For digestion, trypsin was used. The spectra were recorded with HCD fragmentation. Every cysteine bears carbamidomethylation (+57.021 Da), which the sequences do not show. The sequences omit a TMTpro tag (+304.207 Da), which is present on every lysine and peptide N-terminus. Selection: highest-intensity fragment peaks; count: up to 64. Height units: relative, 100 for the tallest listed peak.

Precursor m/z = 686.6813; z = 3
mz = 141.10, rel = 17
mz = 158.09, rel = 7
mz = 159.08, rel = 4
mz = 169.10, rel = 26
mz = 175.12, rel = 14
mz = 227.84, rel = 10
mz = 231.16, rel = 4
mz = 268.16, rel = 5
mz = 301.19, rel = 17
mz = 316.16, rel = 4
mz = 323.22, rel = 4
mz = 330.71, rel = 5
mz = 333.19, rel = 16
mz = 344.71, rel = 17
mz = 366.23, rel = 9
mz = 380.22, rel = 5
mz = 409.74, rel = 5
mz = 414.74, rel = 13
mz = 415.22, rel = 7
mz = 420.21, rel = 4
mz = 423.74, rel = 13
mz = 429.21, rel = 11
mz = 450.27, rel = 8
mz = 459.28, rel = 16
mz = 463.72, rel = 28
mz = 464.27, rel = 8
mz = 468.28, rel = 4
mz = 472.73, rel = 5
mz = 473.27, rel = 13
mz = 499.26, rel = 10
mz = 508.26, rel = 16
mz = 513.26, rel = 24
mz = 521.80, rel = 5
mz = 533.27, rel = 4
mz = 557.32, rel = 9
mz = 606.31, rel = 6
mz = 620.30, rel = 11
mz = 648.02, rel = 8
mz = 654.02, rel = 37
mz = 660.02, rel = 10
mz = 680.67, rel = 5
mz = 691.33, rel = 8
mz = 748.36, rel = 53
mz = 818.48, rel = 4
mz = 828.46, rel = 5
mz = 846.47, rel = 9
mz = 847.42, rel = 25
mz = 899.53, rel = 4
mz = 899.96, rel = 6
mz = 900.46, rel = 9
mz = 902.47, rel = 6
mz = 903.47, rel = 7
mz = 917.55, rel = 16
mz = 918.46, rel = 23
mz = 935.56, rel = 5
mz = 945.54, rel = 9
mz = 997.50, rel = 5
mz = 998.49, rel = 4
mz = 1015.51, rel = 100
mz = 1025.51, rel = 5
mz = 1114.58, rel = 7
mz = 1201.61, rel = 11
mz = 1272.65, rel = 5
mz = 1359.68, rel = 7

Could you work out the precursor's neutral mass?
Taking the proton mass 1.00728 off the m/z and then multiplying by 3 gives 2057.022 Da.

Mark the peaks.
141.10  int(PA-CO)
158.09  y1-NH3+
159.08  int(SA)
169.10  int(PA)
175.12  y1+
231.16  b1++
268.16  int(VPA)
301.19  b3-H3PO4++
316.16  y3-NH3+
333.19  y3+
344.71  b4-H3PO4++
380.22  b5-H3PO4++
420.21  b5-H2O++
423.74  b6-H3PO4++
429.21  b5++
463.72  b6-H2O++
472.73  b6++
473.27  b7-H3PO4++
499.26  y11-H2O++
508.26  y11++
513.26  b7-H2O++
521.80  b8-H3PO4++
533.27  y5+
557.32  b9-H3PO4++
606.31  b9++
620.30  y6+
654.02  precursor-H3PO4+++
680.67  precursor-H2O+++
691.33  y7+
748.36  y8+
846.47  b6-H3PO4+
847.42  y9+
918.46  y10+
945.54  b7-H3PO4+
997.50  y11-H2O+
998.49  y11-NH3+
1015.51  y11+
1025.51  b7-H2O+
1114.58  y12+
1201.61  y13+
1272.65  y14+
1359.68  y15+

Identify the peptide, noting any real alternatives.
#1 RAS(ph)SASVPAVGASAEGTR (confidence 0.95)

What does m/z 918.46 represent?
m/z 918.46 = y10+; the last 10 residues (AVGASAEGTR), charge 1+.

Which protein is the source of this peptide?
Pantothenate kinase 2, mitochondrial (PANK2, Q9BZ23), residues 166 to 183.

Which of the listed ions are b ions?
b1, b5, b6 and b9.

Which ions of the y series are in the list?
y1, y3, y5, y6, y7, y8, y9, y10, y11, y12, y13, y14 and y15.